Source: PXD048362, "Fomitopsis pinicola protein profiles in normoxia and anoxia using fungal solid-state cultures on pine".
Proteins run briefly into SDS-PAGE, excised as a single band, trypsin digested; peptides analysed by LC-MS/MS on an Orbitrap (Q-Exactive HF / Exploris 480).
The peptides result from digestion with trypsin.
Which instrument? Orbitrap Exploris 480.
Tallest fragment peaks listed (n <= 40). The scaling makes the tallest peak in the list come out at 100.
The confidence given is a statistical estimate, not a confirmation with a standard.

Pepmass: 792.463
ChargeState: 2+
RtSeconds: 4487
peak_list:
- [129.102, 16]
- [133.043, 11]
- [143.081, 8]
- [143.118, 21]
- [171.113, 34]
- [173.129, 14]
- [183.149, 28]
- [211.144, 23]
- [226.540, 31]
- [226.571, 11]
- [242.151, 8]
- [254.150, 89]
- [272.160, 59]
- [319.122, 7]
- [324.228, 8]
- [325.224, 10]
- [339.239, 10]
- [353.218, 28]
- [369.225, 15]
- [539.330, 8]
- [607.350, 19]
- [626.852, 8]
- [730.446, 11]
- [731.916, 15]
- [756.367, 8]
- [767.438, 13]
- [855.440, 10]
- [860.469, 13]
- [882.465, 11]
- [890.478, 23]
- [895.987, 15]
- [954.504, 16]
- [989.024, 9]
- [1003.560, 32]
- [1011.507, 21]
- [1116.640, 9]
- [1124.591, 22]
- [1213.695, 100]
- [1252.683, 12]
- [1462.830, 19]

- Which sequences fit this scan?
  AVTVPIIC[+57.0215]GNTVVLK (near certain, 99%)

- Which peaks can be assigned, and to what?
  129.102 is y1-H2O; 133.043 is C(cam) immonium; 143.118 is a2; 171.113 is b2; 183.149 is int(PI-CO); 211.144 is int(PI); 254.150 is b3-H2O; 272.160 is b3; 324.228 is int(PII); 353.218 is b4-H2O; 607.350 is y11²⁺; 730.446 is y7; 890.478 is y8; 1003.560 is y9; 1116.640 is y10; 1213.695 is y11
Likely interfering peptide: AAVC[+57.0215]WAAGEPLKLEDVEVAPPR/3 at m/z 793.41, with 143.081 is b2; 242.151 is b3; 369.225 is y3; 539.330 is y5; 767.438 is y7; 882.465 is y8; 1011.507 is y9; 1124.591 is y10; 1252.683 is y11; 1462.830 is y13